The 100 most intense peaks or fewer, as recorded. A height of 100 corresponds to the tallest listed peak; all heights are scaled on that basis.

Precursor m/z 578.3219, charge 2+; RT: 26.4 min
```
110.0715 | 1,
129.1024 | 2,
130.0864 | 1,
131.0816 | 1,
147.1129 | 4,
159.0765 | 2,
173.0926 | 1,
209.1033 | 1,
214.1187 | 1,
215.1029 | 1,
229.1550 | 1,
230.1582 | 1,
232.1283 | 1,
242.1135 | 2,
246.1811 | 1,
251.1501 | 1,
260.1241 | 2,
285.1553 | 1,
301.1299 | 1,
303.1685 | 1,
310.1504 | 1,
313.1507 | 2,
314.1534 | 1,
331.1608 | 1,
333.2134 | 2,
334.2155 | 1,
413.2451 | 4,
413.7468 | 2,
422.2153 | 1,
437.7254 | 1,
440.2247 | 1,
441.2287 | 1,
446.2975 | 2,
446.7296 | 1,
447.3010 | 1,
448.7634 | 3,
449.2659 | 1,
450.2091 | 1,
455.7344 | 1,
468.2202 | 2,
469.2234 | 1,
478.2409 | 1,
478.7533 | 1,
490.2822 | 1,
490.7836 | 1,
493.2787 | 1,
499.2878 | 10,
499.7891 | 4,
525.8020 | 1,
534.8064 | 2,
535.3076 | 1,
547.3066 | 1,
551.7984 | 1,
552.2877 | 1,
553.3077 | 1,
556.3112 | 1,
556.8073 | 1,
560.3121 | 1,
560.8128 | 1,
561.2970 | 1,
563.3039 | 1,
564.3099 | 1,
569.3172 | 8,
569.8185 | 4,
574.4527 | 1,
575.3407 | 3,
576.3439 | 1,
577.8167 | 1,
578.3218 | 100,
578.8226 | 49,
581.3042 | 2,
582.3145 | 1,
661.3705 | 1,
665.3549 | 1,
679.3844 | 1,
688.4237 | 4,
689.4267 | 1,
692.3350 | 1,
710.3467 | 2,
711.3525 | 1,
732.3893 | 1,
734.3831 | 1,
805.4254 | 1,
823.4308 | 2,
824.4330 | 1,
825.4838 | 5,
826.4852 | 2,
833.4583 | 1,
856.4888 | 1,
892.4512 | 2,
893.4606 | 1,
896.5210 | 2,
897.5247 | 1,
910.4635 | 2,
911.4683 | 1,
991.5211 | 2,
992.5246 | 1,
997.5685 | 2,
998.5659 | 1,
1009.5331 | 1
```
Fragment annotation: 578.3218 prec++, 578.8226 prec++ isotope, 499.2878 y(9)++, 569.3172 prec-H2O++, 825.4838 y(7), 413.2451 y(7)++, 569.8185 prec-H2O++ isotope, 688.4237 y(6), 147.1129 y(1), 499.7891 y(9)++ isotope, 448.7634 y(8)++, 575.3407 y(5), 468.2202 b(5), 581.3042 b(6), 896.5210 y(8), 710.3467 b(7), 313.1507 b(4)-H2O, 159.0765 b(2), 333.2134 y(3), 260.1241 b(3), 823.4308 b(8), 991.5211 b(10)-H2O, 534.8064 y(10)++, 892.4512 b(9)-H2O, 997.5685 y(9), 446.2975 y(4), 910.4635 b(9), 129.1024 y(1)-H2O, 413.7468 y(7)++ isotope, 826.4852 y(7) isotope, 242.1135 b(3)-H2O, 440.2247 a(5), 131.0816 a(2), 246.1811 y(2), 490.2822 y(9)-H2O++, 130.0864 y(1)-NH3, 689.4267 y(6) isotope, 449.2659 y(8)++ isotope, 535.3076 y(10)++ isotope, 897.5247 y(8) isotope, 992.5246 b(10)-H2O isotope, 998.5659 y(9) isotope, 893.4606 b(9)-H2O isotope, 576.3439 y(5) isotope, 446.7296 b(9)-H2O++, 911.4683 b(9) isotope, 824.4330 b(8) isotope, 331.1608 b(4), 490.7836 y(9)-H2O++ isotope, 711.3525 b(7) isotope, 1009.5331 b(10), 310.1504 TAH internal, 110.0715 imm H, 553.3077 a(6), 469.2234 b(5) isotope, 450.2091 b(5)-H2O, 455.7344 b(9)++, 229.1550 y(2)-NH3, 173.0926 AT internal, 493.2787 HIEI internal, 525.8020 y(10)-H2O++, 447.3010 y(4) isotope, 209.1033 AH internal, 805.4254 b(8)-H2O, 334.2155 y(3) isotope, 692.3350 b(7)-H2O, 232.1283 a(3), 314.1534 b(4)-H2O isotope, 303.1685 a(4), 441.2287 a(5) isotope, 251.1501 HI internal
Interpretation: SATAHIEISVK (secure)
Molecular formula: C50H86N14O17 | Calculated monoisotopic mass: 1154.6295 Da | Measured neutral mass: 1154.629 Da | Residues the ladder does not order: none

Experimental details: Sample details: run type: standard. Precursor fragmentation: HCD. The peptides are synthetic standards.